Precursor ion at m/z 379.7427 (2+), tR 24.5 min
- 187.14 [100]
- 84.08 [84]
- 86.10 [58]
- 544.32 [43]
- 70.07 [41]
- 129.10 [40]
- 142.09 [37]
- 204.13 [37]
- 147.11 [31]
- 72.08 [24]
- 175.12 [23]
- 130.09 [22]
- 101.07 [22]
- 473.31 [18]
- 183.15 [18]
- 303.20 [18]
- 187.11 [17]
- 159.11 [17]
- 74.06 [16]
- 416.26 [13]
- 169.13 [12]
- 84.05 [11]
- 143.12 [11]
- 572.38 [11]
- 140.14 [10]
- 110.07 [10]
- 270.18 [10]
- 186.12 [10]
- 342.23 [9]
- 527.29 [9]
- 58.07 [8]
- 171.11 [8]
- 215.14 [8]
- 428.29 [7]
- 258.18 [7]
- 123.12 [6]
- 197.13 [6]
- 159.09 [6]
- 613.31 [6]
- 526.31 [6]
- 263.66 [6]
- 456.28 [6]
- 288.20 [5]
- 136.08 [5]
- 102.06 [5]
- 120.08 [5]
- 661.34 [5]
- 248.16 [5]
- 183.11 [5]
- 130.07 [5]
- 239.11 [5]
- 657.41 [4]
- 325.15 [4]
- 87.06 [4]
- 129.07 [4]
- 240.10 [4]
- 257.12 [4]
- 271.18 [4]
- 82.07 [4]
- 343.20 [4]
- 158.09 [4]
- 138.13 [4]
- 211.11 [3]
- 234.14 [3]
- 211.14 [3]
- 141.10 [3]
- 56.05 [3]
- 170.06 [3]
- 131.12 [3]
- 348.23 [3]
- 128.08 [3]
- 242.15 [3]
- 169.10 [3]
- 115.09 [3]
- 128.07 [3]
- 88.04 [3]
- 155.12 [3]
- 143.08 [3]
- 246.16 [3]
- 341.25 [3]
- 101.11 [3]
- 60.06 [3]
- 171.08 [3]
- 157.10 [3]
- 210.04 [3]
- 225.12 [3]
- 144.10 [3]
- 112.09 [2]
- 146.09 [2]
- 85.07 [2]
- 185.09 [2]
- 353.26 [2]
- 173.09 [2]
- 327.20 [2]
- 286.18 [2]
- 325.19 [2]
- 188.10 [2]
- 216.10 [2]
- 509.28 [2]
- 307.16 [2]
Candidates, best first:
- K[+58.0055]VGIVGK (75%)
Interpreted peaks: 147.11 [y1] | 204.13 [y2] | 303.20 [y3] | 473.31 [y5] | 572.38 [y6] | 286.18 [b2] | 343.20 [b3] | 456.28 [b4] | 129.10 [y1-H2O] | 130.09 [y1-NH3] | 186.12 [y2-H2O] | 187.11 [y2-NH3] | 325.19 [b3-H2O] | 159.11 [a1] | 258.18 [a2] | 428.29 [a4] | 270.18 [int. VGI] | 327.20 [int. GIVG] | 72.08 [Imm-V] | 84.08 [Imm-K-NH3] | 86.10 [Imm-L/I] | 101.11 [Imm-K]

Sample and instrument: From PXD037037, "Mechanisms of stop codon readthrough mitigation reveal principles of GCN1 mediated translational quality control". The study covers Caenorhabditis elegans and Homo sapiens. The proteins were cleaved with trypsin. The instrument was Q Exactive HF, and the fragmentation method was HCD.